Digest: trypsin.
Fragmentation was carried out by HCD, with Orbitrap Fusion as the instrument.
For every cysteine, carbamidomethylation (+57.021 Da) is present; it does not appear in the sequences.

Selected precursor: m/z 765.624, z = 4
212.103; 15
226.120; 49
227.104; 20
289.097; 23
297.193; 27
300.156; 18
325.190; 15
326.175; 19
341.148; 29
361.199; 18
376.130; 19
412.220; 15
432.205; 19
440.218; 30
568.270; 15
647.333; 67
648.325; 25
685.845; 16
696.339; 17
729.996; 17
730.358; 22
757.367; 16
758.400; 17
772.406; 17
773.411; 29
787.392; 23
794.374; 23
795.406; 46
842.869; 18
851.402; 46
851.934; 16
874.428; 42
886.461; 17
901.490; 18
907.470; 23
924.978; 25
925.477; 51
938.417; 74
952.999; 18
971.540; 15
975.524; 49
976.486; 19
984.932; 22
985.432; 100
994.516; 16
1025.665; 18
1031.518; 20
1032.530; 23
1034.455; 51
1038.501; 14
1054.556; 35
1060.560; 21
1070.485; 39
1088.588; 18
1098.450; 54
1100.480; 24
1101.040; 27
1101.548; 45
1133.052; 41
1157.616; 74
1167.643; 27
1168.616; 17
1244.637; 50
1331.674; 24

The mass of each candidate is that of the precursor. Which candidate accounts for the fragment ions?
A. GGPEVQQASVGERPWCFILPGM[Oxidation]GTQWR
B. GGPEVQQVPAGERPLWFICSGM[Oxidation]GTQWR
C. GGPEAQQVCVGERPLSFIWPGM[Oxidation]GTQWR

GGPEVQQVPAGERPLWFICSGM[Oxidation]GTQWR, candidate B.

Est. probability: 99%
Fragment matches: y2 (361.199), y5 (647.333), y6 (794.374), y7 (851.402), y8 (938.417), y9 (1098.450), y19++ (1133.052), b3 (212.103), b4 (341.148), b5 (440.218), b6 (568.270), b7 (696.339), b8 (795.406), b15++ (758.400), b17++ (924.978), y7-CH4SO (787.392), y9-CH4SO (1034.455), y19-CH4SO++ (1101.040), b9-H2O (874.428), a5 (412.220), internal PAG (226.120), internal QVP (325.190), internal PEV (326.175), b17++ 13C (925.477), y19-CH4SO++ 13C (1101.548)